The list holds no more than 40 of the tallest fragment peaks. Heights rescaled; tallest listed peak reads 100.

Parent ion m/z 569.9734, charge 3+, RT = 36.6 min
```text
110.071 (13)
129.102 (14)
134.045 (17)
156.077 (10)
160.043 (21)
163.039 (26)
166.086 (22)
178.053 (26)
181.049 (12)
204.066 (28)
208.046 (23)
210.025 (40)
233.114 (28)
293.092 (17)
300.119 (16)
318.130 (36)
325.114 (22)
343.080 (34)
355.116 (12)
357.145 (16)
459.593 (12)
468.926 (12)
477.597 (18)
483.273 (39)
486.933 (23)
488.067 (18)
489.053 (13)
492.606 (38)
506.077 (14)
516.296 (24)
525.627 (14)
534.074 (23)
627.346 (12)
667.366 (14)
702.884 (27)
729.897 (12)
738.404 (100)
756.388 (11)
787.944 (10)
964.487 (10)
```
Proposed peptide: DRLLEEHAKLQAAVD
Estimated confidence: almost certain
Modified residues: none | Chemical formula: C73H122N22O25 | Monoisotopic mass: 1706.8951 Da | Mass error: +1.9 ppm | Backbone bonds with an ion: 7 of 14 | Protein: B-cell receptor-associated protein 31 (BCAP31, P51572) | Position in protein: 224-238 | Organism: Homo sapiens | Neutral mass: 1706.898 Da | Stretches of unproven order: D1-E5, H7-A8, K9-Q11
Fragment annotation: imm H (110.07); y1 (134.05); y2 (233.11); b5 (627.35); b11++ (667.37); b12++ (702.88); b13++ (738.40); b6 (756.39); b14++ (787.94); b8 (964.49)

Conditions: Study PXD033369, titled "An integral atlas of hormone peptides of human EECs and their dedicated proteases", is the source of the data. The sample originates from Homo sapiens. Recorded for this sample: genotype: CPE knockout. These peptides were analyzed without prior protease digestion. Analysis was carried out on Orbitrap Exploris 480.